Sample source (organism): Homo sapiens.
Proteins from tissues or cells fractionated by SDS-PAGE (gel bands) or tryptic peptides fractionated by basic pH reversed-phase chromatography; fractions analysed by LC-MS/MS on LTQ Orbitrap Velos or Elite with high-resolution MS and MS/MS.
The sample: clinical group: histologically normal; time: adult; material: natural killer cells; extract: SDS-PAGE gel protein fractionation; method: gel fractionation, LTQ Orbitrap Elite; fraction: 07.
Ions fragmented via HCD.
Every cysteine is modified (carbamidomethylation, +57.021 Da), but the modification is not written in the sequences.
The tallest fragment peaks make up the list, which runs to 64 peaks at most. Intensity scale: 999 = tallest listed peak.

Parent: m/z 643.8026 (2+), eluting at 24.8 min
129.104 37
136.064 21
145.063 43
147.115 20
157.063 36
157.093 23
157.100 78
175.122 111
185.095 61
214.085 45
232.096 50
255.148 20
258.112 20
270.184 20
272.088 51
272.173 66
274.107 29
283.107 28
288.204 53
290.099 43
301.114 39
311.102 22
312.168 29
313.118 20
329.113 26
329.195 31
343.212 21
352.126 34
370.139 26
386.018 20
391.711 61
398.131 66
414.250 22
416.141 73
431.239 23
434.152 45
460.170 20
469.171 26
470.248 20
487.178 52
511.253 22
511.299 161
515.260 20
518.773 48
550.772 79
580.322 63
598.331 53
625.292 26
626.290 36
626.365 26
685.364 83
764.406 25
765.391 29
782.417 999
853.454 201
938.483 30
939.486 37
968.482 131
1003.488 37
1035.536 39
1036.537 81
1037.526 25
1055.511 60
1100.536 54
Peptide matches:
1. SGSSDAPSSPAAPR, 99%
Molecular formula: C51H83N17O22 | Error: +0.6 ppm | Bonds covered: 12 of 13 | From protein: Dedicator of cytokinesis protein 8 (DOCK8, Q8NF50) | Organism: Homo sapiens | Measured neutral mass: 1285.591 Da
Assignments: 145.063 [b2]; 175.122 [y1]; 214.085 [b3-H2O]; 232.096 [b3]; 255.148 [y2-NH3]; 272.088 [SSD-H2O internal]; 272.173 [y2]; 290.099 [SSD internal]; 301.114 [b4-H2O]; 343.212 [y3]; 391.711 [y8++]; 414.250 [y4]; 416.141 [b5-H2O]; 434.152 [b5]; 487.178 [b6-H2O]; 511.253 [PSSPAA internal]; 511.299 [y5]; 580.322 [y6-H2O]; 598.331 [y6]; 685.364 [y7]; 764.406 [y8-H2O]; 765.391 [y8-NH3]; 782.417 [y8]; 853.454 [y9]; 968.482 [y10]; 1055.511 [y11]